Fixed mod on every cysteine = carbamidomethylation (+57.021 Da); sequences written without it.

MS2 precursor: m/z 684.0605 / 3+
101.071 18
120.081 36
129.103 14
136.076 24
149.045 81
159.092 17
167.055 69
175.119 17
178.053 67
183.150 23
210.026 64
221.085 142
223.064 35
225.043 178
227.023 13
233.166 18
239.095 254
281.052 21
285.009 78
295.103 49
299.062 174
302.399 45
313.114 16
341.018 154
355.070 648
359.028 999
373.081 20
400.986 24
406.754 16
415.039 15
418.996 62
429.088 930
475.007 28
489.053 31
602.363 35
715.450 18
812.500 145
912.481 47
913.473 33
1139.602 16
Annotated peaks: y1 +R = 175.12, y6 = 602.36, y7 +L = 715.45, y8 +P = 812.50, y8^2 = 406.75, b8 = 912.48, b10 +VQ = 1139.60, imm(Q) = 101.07
Top candidate: ALREDVLDVQVPLGATVVR
Estimated probability: 0.90
Competing matches: none in contention
Formula: C90H156N26O28; Calculated monoisotopic mass: 2049.1582 Da; Precursor error: +0.7 ppm; Matched intensity: 7%; Observed mass: 2049.160 Da

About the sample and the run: Protein cleavage by trypsin. The measurements were made on Orbitrap Fusion. The software merged each recognised isotope cluster into one peak at charge 1.